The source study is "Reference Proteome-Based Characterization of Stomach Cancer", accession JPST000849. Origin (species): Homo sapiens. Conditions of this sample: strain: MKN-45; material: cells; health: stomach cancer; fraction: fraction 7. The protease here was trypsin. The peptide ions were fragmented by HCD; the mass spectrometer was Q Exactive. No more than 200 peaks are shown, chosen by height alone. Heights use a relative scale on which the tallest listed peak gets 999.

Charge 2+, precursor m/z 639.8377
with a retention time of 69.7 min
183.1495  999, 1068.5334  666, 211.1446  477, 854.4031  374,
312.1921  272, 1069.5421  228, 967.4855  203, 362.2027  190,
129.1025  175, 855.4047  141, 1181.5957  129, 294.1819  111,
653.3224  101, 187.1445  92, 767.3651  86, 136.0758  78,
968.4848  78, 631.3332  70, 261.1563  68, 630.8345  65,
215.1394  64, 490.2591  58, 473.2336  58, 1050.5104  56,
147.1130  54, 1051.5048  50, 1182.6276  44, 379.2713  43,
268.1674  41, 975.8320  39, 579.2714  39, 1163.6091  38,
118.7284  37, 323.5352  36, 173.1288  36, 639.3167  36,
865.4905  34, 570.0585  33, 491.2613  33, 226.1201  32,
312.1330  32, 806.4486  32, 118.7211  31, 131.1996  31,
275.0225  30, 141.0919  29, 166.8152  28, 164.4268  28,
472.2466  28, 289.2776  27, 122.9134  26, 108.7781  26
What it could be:
#1 PLTLSNYQTNK: 0.99
Modified residues: none
Explained intensity: 85%
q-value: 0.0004
From protein: Cystatin-B (CSTB, P04080)
Protein's organism: Homo sapiens
Order taken from the database: P1-L2
Fragment assignments:
129.1025: y1-H2O
136.0758: immonium Y
147.1130: y1
183.1495: a2
187.1445: internal LT-CO
211.1446: b2
215.1394: internal LT
261.1563: y2
294.1819: b3-H2O
312.1921: b3
362.2027: y3
472.2466: y4-H2O
473.2336: y4-NH3
490.2591: y4
491.2613: y4 isotope
630.8345: precursor-H2O++
631.3332: precursor-NH3++
653.3224: y5
767.3651: y6
854.4031: y7
855.4047: y7 isotope
967.4855: y8
968.4848: y8 isotope
1050.5104: y9-H2O
1051.5048: y9-H2O isotope
1068.5334: y9
1069.5421: y9 isotope
1163.6091: y10-H2O